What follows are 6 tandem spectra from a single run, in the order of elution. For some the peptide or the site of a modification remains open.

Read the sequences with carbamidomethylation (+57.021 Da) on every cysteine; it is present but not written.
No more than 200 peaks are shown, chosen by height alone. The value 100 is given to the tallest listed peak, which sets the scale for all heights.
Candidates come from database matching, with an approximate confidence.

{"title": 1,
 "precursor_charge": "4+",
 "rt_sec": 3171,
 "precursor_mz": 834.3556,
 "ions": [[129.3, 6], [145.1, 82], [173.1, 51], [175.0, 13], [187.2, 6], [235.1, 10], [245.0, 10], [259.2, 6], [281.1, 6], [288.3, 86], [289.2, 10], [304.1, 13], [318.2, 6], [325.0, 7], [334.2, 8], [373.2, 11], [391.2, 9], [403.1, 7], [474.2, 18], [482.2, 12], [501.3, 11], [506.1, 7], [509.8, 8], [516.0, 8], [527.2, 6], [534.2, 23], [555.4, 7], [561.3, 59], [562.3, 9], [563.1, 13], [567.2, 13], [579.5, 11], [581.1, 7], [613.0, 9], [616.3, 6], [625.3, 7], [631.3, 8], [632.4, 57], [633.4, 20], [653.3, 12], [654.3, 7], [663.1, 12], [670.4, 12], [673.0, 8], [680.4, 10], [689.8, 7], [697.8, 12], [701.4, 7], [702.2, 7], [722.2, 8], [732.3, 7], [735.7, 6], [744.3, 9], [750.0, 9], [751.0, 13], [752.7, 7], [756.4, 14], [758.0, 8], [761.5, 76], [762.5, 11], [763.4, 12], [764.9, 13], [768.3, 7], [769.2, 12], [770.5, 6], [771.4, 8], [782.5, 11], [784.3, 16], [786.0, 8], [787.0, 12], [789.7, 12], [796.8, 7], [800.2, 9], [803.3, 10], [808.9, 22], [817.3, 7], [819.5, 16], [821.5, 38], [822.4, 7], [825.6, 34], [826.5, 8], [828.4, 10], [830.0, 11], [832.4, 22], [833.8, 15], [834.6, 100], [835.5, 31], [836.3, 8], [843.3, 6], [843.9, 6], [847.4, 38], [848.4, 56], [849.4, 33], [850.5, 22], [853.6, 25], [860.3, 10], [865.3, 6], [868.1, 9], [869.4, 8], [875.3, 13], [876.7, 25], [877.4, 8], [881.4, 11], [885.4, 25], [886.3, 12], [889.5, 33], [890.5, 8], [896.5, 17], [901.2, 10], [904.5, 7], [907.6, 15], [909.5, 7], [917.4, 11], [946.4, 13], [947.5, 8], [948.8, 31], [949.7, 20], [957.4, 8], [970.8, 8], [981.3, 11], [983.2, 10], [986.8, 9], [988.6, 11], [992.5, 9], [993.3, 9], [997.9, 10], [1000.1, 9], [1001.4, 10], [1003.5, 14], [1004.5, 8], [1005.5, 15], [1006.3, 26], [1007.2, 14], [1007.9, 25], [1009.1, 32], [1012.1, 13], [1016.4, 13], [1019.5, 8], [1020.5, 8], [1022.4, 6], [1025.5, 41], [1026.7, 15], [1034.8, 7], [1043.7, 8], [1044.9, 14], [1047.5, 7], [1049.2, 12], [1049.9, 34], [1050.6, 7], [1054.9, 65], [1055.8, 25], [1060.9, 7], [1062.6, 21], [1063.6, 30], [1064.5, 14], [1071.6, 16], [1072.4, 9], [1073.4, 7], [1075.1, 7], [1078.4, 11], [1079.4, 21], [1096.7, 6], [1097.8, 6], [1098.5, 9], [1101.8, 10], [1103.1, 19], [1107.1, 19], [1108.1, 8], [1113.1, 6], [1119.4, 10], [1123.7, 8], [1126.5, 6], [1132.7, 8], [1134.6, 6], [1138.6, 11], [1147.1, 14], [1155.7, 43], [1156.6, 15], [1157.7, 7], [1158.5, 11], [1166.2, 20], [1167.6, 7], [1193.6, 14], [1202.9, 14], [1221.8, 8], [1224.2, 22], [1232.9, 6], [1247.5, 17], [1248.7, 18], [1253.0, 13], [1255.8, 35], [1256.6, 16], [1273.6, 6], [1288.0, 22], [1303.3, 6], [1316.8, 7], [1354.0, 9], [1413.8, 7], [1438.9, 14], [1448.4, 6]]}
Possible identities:
#1 TAMSTPHVAEPAENEQDEQDENGAEASADLR + a sodium ion in place of a proton (+21.982 Da) (site open) (probable, 90%)
Peaks accounted for: 145.1: a2 | 173.1: b2 | 281.1: y5^2 | 288.3: y2 | 304.1: b3 | 373.2: b4-H2O | 391.2: b4 | 474.2: y4 or b5-H2O | 561.3: y5 | 562.3: y5 isotope | 632.4: y6 | 633.4: y6 isotope | 761.5: y7 | 762.5: y7 isotope | 821.5: y15^2 | 847.4: b16^2 | 885.4: y16^2 | 889.5: y9 | 890.5: y9 isotope | 896.5: b9 | 948.8: y26^3 | 1003.5: y10 | 1004.5: y10 isotope | 1025.5: b10 | 1026.7: b10 isotope | 1054.9: y29^3 | 1071.6: y19^2 | 1107.1: y20^2 | 1132.7: y11 | 1155.7: y21^2 | 1193.6: b12 | 1247.5: y12 | 1255.8: y23^2

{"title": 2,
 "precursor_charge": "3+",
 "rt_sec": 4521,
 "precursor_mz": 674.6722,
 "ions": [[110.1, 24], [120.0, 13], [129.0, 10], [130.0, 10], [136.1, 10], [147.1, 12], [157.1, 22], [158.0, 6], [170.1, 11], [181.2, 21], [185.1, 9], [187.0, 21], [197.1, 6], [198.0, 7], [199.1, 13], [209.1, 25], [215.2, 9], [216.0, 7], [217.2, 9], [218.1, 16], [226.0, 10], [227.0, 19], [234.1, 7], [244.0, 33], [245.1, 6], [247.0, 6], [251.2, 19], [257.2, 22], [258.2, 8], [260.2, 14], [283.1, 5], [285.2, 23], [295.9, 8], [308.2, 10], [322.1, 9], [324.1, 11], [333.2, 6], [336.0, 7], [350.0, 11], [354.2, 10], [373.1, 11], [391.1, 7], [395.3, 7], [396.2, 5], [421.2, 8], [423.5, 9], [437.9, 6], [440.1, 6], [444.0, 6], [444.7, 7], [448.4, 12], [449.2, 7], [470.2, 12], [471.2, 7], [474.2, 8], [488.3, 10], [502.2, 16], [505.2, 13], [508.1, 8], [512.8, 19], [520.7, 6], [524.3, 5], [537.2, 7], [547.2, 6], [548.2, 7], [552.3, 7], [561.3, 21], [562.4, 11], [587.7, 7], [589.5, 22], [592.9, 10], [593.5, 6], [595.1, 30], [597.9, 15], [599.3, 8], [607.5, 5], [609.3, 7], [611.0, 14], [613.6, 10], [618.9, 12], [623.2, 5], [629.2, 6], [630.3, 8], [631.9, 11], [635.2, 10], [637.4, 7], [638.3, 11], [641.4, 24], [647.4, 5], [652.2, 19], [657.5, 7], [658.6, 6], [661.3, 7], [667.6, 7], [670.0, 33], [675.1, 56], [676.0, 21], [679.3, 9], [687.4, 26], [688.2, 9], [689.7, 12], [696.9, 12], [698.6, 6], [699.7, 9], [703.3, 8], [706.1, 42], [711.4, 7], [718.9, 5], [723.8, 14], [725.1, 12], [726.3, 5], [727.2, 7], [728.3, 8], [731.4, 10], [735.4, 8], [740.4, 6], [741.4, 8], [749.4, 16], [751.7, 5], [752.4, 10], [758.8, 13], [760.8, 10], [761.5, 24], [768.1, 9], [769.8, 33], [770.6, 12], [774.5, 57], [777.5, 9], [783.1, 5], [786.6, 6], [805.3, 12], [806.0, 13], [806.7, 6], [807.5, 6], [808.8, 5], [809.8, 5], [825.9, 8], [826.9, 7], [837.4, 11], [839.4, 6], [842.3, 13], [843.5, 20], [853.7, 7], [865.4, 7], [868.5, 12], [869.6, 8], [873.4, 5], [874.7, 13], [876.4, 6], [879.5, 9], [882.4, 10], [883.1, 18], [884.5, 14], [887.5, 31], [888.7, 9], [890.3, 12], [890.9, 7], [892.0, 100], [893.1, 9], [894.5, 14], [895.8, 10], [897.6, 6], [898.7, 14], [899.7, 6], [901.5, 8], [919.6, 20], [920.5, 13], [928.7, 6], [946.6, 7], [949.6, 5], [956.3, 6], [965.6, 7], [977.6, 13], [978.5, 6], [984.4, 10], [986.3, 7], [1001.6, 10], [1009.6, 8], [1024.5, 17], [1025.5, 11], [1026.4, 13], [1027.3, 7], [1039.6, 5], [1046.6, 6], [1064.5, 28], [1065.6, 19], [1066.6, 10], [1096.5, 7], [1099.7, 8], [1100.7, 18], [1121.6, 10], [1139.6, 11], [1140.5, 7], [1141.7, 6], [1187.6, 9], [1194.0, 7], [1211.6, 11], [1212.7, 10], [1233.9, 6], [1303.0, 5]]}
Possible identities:
#1 VGSESPLATPASPSAAPEPEK (uncertain, 45%)
#2 RSSSSSNTRQIEINNNSK (outside chance, 10%)
Peaks accounted for (best match): 129.0: a2 or y1-H2O | 244.0: b3 | 373.1: y3 or b4 | 470.2: b10^2 | 502.2: y4 | 641.4: y13^2 or b14^2 | 652.2: b7-H2O or y6-H2O | 670.0: y6 or b7 | 760.8: b17^2 | 842.3: b9

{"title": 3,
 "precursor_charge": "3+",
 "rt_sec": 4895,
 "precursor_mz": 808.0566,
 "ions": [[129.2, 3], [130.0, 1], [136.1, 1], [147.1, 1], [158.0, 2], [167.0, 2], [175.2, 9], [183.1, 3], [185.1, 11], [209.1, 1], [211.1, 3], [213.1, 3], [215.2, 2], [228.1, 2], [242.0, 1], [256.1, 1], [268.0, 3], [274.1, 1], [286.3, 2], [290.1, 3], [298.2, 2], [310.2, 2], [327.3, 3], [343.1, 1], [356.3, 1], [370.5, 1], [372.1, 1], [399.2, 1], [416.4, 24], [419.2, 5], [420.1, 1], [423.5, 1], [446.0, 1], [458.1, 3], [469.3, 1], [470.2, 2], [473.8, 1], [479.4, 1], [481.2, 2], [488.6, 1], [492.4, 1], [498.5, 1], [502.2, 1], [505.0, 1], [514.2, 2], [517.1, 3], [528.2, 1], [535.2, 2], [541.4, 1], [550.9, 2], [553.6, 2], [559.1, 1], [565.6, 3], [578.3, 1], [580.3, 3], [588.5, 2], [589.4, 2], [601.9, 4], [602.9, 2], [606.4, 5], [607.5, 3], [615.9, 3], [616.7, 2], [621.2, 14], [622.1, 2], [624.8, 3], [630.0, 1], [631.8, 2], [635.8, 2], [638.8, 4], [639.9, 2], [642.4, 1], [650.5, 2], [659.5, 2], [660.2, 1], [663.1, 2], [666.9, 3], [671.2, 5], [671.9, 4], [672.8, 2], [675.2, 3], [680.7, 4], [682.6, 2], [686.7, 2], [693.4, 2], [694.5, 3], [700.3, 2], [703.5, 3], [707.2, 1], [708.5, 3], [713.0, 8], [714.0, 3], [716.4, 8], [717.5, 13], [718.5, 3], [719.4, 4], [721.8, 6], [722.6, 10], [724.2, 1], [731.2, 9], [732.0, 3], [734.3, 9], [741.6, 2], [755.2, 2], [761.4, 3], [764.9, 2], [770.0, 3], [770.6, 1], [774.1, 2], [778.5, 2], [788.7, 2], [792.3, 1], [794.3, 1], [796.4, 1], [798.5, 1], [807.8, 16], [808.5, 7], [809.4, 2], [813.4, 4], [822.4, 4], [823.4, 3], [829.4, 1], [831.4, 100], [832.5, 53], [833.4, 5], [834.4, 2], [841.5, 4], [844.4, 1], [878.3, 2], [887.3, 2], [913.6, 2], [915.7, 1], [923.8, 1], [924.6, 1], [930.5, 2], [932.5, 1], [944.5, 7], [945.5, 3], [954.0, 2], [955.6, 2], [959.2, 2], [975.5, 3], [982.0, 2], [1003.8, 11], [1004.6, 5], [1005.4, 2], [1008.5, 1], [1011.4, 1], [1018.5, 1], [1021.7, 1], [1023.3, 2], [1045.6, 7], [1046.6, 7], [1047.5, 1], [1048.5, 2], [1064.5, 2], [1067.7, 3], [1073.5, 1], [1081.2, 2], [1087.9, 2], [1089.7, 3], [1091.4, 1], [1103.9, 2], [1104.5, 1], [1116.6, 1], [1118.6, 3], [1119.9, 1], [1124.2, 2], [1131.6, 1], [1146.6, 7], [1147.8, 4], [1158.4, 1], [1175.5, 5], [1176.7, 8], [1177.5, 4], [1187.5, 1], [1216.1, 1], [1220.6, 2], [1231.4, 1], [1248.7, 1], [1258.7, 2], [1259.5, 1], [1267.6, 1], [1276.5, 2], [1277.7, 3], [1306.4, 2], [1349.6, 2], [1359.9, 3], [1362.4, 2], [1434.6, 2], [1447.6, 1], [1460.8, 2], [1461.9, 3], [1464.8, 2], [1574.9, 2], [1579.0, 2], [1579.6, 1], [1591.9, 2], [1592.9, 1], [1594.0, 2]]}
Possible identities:
#1 VINAAHSFYN[Deamidated]GTTTLPISDEDR (probable, 90%)
Peaks accounted for: 175.2: y1 | 185.1: a2 | 213.1: b2 | 290.1: y2 | 327.3: b3 | 416.4: y7^2 | 419.2: y3 | 420.1: y3 isotope | 606.4: b6 | 621.2: y5 | 622.1: y5 isotope | 716.4: y6-H2O | 717.5: y6-NH3 | 718.5: y6-NH3 isotope | 731.2: b14-H2O^2 | 734.3: y6 | 813.4: y7-H2O | 831.4: y7 | 832.5: y7 isotope | 944.5: y8 | 945.5: y8 isotope | 1045.6: y9 | 1118.6: b10 | 1146.6: y10 | 1147.8: y10 isotope | 1175.5: b11 | 1591.9: b15 | 1592.9: b15 isotope

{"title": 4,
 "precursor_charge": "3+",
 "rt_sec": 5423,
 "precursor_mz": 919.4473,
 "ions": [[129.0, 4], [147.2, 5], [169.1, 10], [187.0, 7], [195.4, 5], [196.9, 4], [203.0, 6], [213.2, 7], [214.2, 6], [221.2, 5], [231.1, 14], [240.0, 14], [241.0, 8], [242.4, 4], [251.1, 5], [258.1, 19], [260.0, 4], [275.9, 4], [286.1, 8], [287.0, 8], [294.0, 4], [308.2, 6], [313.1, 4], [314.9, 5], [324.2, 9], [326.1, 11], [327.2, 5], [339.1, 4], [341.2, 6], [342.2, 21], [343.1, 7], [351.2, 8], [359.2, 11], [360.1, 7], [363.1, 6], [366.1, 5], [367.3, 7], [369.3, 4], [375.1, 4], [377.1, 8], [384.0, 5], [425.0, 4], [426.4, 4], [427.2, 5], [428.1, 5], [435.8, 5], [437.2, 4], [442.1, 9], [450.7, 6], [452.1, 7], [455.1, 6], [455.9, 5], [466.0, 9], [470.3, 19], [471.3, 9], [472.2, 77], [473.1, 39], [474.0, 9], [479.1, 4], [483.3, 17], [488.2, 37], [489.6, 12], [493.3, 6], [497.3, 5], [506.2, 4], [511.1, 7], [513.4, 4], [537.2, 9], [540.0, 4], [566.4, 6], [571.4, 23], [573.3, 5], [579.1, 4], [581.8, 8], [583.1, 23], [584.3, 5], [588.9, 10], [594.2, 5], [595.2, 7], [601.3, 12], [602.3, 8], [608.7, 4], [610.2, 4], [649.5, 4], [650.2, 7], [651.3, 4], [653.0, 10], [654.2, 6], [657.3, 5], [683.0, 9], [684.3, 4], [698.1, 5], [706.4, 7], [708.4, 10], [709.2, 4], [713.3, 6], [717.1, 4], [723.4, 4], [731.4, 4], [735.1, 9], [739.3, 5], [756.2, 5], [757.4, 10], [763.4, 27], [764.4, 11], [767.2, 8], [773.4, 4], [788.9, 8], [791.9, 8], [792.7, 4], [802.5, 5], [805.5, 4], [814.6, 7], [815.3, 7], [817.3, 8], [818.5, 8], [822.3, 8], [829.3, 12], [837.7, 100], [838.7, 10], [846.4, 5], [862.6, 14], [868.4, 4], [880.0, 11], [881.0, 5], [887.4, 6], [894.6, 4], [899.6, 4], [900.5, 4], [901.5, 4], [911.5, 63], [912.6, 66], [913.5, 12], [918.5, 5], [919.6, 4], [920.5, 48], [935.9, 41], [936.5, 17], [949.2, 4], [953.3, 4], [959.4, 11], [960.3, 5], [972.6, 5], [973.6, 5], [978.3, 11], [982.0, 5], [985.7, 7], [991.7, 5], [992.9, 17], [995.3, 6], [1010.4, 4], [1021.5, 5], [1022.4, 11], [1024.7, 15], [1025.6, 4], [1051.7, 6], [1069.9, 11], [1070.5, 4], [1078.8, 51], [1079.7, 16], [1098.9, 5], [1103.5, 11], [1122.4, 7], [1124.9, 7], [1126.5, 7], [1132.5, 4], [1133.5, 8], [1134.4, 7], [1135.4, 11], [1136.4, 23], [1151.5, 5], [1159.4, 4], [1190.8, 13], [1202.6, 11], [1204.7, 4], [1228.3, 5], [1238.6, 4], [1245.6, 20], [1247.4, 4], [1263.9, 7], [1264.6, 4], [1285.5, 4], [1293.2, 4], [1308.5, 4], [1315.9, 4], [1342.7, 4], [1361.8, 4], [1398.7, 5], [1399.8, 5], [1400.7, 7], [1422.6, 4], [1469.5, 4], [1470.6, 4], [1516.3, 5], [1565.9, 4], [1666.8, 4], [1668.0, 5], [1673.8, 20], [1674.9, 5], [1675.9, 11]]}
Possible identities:
#1 ETEQIN[Deamidated]GNPVPDENGHIPGWVPVEK (uncertain, 50%)
#2 ETEQINGN[Deamidated]PVPDENGHIPGWVPVEK (outside chance, 30%)
#3 ETEQINGNPVPDEN[Deamidated]GHIPGWVPVEK (outside chance, 10%)
Peaks accounted for (best match): 147.2: y1 | 231.1: b2 | 258.1: y2-H2O | 342.2: b3-H2O | 470.3: b4-H2O | 472.2: y4 | 488.2: b4 | 571.4: y5 | 601.3: b5 | 731.4: y13^2 | 757.4: y6 | 773.4: b7 | 788.9: y14^2 | 837.7: y15^2 | 887.4: b8 | 911.5: y8 | 935.9: y17^2 | 992.9: y18^2 | 1024.7: y9 | 1025.6: y9 isotope | 1078.8: y20^2 | 1135.4: y21^2 | 1673.8: y15 | 1674.9: y15 isotope

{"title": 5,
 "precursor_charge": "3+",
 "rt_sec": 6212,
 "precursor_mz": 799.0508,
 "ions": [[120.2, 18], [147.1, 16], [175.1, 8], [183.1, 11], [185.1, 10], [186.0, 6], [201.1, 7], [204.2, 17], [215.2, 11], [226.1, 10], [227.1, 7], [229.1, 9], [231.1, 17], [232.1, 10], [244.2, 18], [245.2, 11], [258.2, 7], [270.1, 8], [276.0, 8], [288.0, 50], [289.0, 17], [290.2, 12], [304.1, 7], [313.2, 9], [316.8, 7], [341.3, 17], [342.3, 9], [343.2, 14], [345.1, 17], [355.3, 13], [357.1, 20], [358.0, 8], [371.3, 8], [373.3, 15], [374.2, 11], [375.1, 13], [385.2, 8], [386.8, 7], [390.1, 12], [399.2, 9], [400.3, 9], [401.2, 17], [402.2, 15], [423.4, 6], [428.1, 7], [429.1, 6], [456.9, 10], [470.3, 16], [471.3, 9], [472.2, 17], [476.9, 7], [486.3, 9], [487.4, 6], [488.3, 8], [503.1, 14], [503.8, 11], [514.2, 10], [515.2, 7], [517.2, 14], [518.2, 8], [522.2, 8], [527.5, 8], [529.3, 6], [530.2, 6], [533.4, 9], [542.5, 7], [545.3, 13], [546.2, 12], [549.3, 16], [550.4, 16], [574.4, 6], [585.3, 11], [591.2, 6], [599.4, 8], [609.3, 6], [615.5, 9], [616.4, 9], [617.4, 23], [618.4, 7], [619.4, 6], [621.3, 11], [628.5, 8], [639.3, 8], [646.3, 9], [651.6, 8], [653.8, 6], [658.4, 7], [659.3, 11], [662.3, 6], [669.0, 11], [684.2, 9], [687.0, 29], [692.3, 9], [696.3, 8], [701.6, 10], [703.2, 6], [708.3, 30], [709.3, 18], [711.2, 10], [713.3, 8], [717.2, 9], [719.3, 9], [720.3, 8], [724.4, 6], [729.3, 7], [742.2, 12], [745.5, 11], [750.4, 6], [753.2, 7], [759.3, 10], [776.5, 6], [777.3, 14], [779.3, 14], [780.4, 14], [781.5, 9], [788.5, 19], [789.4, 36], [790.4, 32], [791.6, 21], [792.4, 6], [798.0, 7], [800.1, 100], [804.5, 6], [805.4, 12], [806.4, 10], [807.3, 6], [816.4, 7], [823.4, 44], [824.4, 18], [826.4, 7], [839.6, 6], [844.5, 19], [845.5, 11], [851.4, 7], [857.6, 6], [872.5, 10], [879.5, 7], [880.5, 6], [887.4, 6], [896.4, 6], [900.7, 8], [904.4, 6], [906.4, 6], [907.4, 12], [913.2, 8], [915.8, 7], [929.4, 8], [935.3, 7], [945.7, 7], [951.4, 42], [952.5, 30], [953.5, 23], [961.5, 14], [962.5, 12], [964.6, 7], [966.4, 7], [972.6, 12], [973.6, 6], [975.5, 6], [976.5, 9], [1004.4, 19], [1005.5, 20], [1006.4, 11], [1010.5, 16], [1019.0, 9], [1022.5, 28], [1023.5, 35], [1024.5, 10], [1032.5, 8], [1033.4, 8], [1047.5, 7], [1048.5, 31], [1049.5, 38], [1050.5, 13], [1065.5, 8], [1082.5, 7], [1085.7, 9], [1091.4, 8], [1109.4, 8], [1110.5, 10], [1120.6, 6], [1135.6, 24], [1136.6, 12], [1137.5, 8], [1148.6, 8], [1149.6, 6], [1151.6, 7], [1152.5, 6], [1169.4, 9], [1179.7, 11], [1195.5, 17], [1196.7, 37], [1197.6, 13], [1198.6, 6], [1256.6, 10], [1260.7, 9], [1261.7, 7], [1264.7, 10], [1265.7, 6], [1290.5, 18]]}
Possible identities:
#1 VEQLFQVMN[Deamidated]GILAQDSACSQR (probable, 95%)
Peaks accounted for: 120.2: immonium F | 175.1: y1 | 229.1: b2 | 357.1: b3 | 373.3: y3-NH3 or b6^2 | 470.3: b4 | 550.4: y4 | 574.4: b10^2 | 617.4: b5 | 618.4: b5 isotope | 621.3: y5 | 708.3: y6 | 709.3: y6 isotope | 745.5: b6 | 776.5: y14^2 | 805.4: y7-H2O | 823.4: y7 | 824.4: y7 isotope | 844.5: b7 or b15^2 | 951.4: y8 | 952.5: y8 isotope | 975.5: b8 | 1022.5: y9 | 1135.6: y10 | 1136.6: y10 isotope | 1148.6: y20^2 | 1260.7: b11 | 1261.7: b11 isotope

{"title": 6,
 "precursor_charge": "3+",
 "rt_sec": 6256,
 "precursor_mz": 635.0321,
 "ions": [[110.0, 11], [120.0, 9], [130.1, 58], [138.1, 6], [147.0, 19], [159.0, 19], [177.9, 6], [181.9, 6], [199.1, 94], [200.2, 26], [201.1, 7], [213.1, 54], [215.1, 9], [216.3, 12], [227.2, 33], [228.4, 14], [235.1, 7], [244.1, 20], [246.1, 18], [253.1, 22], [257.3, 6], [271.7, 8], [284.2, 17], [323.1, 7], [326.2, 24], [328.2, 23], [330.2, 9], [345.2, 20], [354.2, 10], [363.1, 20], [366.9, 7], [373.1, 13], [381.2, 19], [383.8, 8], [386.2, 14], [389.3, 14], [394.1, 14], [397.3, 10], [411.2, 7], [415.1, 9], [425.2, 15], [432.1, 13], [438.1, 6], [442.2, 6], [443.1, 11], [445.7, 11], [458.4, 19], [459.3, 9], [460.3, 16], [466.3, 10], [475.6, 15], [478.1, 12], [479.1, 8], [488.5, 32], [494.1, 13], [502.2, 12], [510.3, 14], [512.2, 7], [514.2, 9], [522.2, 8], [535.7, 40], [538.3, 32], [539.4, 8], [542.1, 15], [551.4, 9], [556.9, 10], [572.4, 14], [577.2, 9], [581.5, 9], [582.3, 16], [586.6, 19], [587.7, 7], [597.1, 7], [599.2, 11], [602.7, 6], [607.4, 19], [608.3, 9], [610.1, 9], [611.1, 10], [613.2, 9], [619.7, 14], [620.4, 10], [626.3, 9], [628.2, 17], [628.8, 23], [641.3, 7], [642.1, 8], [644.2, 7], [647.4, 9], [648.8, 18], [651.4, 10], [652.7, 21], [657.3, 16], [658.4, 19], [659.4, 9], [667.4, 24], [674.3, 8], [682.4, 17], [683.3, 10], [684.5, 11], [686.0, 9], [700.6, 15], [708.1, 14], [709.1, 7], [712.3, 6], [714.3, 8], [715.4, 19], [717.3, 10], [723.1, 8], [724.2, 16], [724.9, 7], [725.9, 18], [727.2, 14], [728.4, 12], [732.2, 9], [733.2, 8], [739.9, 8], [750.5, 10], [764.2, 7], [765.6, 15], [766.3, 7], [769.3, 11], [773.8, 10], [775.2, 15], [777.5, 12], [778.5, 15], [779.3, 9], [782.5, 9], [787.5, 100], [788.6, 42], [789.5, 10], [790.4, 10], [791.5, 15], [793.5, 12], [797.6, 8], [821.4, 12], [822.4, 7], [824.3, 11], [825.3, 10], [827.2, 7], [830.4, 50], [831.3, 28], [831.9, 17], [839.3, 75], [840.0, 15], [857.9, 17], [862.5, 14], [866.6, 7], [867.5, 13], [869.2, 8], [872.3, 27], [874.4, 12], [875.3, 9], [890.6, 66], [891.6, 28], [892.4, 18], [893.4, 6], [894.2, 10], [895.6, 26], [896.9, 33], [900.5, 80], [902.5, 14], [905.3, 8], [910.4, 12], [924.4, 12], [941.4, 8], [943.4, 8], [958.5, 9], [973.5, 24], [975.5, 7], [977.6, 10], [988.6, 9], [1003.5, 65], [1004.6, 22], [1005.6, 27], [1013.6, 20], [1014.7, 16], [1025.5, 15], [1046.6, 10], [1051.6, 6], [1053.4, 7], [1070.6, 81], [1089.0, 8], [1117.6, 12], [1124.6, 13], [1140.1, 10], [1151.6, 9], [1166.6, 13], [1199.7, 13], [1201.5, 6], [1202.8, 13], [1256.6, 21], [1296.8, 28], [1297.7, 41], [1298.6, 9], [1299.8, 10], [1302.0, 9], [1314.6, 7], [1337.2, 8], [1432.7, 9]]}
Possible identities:
#1 LLQDHPWLLSQNLVVK (secure, 99%)
Peaks accounted for: 130.1: y1-NH3 | 147.0: y1 | 159.0: immonium W | 199.1: a2 | 227.2: b2 | 246.1: y2 | 345.2: y3 | 458.4: y4 | 572.4: y5 | 607.4: b5 | 608.3: b5 isotope | 682.4: y6-H2O | 714.3: b12-H2O^2 | 787.5: y7 | 788.6: y7 isotope | 839.3: y14^2 | 890.6: b7 | 891.6: b7 isotope | 895.6: y15^2 | 900.5: y8 | 1003.5: b8 | 1004.6: b8 isotope | 1013.6: y9 | 1014.7: y9 isotope | 1199.7: y10 | 1296.8: y11

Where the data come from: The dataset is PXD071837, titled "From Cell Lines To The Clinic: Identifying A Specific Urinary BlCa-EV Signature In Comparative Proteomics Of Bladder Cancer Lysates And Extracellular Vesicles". Biological source: Homo sapiens. Protein digestion was performed with trypsin. Instrument: Orbitrap Eclipse; fragmentation: HCD. The fragment scans are low resolution (about ±0.5 m/z).